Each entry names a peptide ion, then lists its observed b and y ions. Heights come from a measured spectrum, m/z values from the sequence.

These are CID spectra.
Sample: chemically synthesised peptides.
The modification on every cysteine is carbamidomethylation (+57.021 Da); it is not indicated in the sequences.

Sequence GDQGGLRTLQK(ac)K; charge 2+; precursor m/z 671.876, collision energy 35
317.218 (I=9) y2,
415.157 (I=1) b5,
445.277 (I=2) y3,
493.311 (I=2) y8²⁺,
513.770 (I=1) b10²⁺,
521.822 (I=4) y9²⁺,
558.361 (I=2) y4,
585.851 (I=100) y10²⁺,
598.823 (I=5) b11²⁺,
643.365 (I=1) y11²⁺,
659.409 (I=3) y5,
684.342 (I=3) b7,
785.390 (I=2) b8,
815.510 (I=3) y6,
898.474 (I=9) b9,
985.615 (I=2) y8,
1026.533 (I=18) b10,
1042.637 (I=4) y9,
1196.638 (I=10) b11

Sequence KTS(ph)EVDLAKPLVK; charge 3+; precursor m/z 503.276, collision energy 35
147.113 (I=5) y1,
228.663 (I=3) y4²⁺,
230.150 (I=6) b2,
246.181 (I=5) y2,
263.599 (I=2) b4²⁺,
292.710 (I=3) y5²⁺,
313.133 (I=1) b5²⁺,
328.229 (I=9) y6²⁺,
359.265 (I=1) y3,
370.647 (I=1) b6²⁺,
384.771 (I=100) y7²⁺,
397.148 (I=2) b3,
442.284 (I=12) y8²⁺,
456.318 (I=86) y4,
491.818 (I=31) y9²⁺,
526.191 (I=4) b4,
556.340 (I=26) y10²⁺,
575.281 (I=4) b10²⁺,
584.413 (I=18) y5,
625.259 (I=9) b5,
631.823 (I=8) b11²⁺,
639.839 (I=13) y11²⁺,
655.450 (I=27) y6,
681.357 (I=14) b12²⁺,
690.363 (I=18) y12²⁺,
740.286 (I=32) b6,
768.534 (I=4) y7,
853.370 (I=8) b7,
883.561 (I=4) y8,
924.407 (I=15) b8,
1052.502 (I=2) b9

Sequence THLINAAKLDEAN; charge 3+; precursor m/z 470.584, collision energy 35
325.685 (I=1) b6²⁺,
352.198 (I=2) b3,
361.203 (I=2) b7²⁺,
481.793 (I=4) b9²⁺,
539.306 (I=7) b10²⁺,
579.325 (I=1) b5,
603.828 (I=17) b11²⁺,
639.346 (I=100) b12²⁺,
650.362 (I=3) b6,
689.346 (I=2) y6,
721.399 (I=5) b7

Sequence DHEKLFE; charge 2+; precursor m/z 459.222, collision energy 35
148.060 (I=14) y1,
253.093 (I=50) b2,
295.129 (I=27) y2,
382.136 (I=11) b3,
385.695 (I=34) b6²⁺,
401.708 (I=100) y6²⁺,
408.213 (I=5) y3,
510.231 (I=9) b4,
536.308 (I=9) y4,
623.315 (I=14) b5,
665.350 (I=57) y5,
770.383 (I=25) b6

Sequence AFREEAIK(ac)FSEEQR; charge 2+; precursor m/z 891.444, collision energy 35
303.178 (I=57) y2,
375.214 (I=18) b3,
432.220 (I=29) y3,
494.267 (I=1) b8²⁺,
504.257 (I=14) b4,
539.780 (I=2) y8²⁺,
561.263 (I=9) y4,
633.299 (I=54) b5,
648.295 (I=32) y5,
704.336 (I=19) b6,
740.359 (I=1) b12²⁺,
782.392 (I=21) y12²⁺,
795.363 (I=62) y6,
817.420 (I=45) b7,
855.926 (I=7) y13²⁺,
965.469 (I=75) y7,
987.526 (I=56) b8,
1078.553 (I=36) y8,
1134.594 (I=40) b9,
1149.590 (I=96) y9,
1221.626 (I=14) b10,
1278.632 (I=34) y10,
1350.669 (I=57) b11,
1407.675 (I=39) y11,
1479.711 (I=100) b12,
1607.770 (I=25) b13

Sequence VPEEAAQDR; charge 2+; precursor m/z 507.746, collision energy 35
175.119 (I=2) y1,
197.128 (I=2) b2,
290.146 (I=2) y2,
326.171 (I=2) b3,
418.204 (I=4) y3,
455.214 (I=3) b4,
458.212 (I=100) y8²⁺,
489.242 (I=9) y4,
526.251 (I=3) b5,
560.279 (I=7) y5,
689.321 (I=8) y6,
818.364 (I=12) y7,
840.373 (I=2) b8,
915.417 (I=3) y8